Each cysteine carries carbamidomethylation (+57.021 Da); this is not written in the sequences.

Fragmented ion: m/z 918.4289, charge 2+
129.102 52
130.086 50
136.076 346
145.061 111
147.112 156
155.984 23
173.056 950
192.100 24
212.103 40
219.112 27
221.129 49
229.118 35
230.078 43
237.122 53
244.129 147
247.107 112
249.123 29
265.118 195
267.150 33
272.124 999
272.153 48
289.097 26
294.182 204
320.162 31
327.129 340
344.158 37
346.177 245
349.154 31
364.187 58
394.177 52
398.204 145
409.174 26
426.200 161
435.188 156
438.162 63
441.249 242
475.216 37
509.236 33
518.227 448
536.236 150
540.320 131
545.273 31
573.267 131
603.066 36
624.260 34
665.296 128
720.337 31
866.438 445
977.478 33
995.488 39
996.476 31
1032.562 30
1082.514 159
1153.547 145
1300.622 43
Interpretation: (carb)-EVYTFASEPNDVFFK (confidence 99%)
PTMs: carbamylation on the N-terminus | Precursor error: +1.0 ppm | Explained intensity: 90% | Bond coverage: 12 of 14 | Measured neutral mass: 1834.843 Da | Order not shown by the fragments: P9-D11
Identified fragments:
ion	m/z
y1	147.112
y2	294.182
y3	441.249
y4	540.320
y7	866.438
y8	995.488
y9	1082.514
y10	1153.547
y11	1300.622
b1	173.056
b2	272.124
b3	435.188
b4	536.236
y1-18	129.102
y1-17	130.086
y8-18	977.478
b4-18	518.227
b5-18	665.296
a1	145.061
a2	244.129
int(PN)	212.103
int(FA)	219.112
int(TF-28)	221.129
int(ND)	230.078
int(YT-28)	237.122
int(YT-18)	247.107
int(TF)	249.123
int(YT)	265.118
int(TFA)	320.162
int(PND)	327.129
int(VYT-18)	346.177
int(VYT)	364.187
int(PNDV)	426.200
int(DVFF)	509.236
int(PNDVF)	573.267
int(PNDVFF)	720.337
Y immonium	136.076

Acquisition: The biological material was derived from Homo sapiens. Recorded for this sample: material: lung tissue; clinical group: lung squamous cell carcinoma tumor; method: label-free LC-MS/MS, Q Exactive, basic reversed-phase fractionation; fraction: bRPLC fraction 07. Proteolysis: trypsin. Fragmentation type: HCD.